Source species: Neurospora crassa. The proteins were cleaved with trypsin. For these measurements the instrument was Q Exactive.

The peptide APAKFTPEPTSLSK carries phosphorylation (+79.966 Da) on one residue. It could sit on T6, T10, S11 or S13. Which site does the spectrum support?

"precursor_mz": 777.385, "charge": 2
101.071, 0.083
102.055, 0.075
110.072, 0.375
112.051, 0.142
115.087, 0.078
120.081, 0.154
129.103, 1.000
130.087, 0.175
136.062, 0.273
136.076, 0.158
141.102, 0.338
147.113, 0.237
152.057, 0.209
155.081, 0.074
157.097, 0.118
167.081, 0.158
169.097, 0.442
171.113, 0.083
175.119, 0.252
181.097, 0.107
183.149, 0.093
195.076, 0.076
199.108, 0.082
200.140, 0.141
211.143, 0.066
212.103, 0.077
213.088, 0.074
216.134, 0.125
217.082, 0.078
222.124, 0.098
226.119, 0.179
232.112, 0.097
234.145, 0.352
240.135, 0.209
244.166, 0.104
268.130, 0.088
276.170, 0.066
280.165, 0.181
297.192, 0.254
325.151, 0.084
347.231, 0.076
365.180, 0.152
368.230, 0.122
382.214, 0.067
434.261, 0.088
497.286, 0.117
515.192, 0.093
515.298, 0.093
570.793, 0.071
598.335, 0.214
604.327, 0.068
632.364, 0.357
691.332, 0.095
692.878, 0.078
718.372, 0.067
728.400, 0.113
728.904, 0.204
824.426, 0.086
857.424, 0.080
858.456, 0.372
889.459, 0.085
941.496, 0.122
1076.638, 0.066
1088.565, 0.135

The position is T6, as in APAKFT(+79.97)PEPTSLSK. The observation of y6 at 632.364 and y8 at 858.456 is consistent with T6 and inconsistent with T10. Checked against y4 at 434.261, y6 at 632.364 and y8 at 858.456: T6 fits, no fit for S11. The assignment to T6 agrees with y2 at 234.145, y6 at 632.364 and y8 at 858.456, while the assignment to S13 does not.

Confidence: 0.99
Assignments:
102.06 → E immonium
120.08 → F immonium
129.10 → y1-H2O
130.09 → y1-NH3
141.10 → a2
147.11 → y1
169.10 → b2
171.11 → internal PT-CO
181.10 → internal PT-H2O
199.11 → internal PT
200.14 → internal AK
216.13 → y2-H2O
222.12 → b3-H2O
234.15 → y2
240.14 → b3
276.17 → internal KF
297.19 → internal PAK
347.23 → y3
368.23 → b4
434.26 → y4
497.29 → b5-H2O
515.30 → b5
598.34 → b6-H3PO4
632.36 → y6
692.88 → y13-H3PO4^2+
728.40 → precursor-H3PO4^2+
824.43 → b8-H3PO4
858.46 → y8
941.50 → y9-H3PO4
1088.57 → y10-H3PO4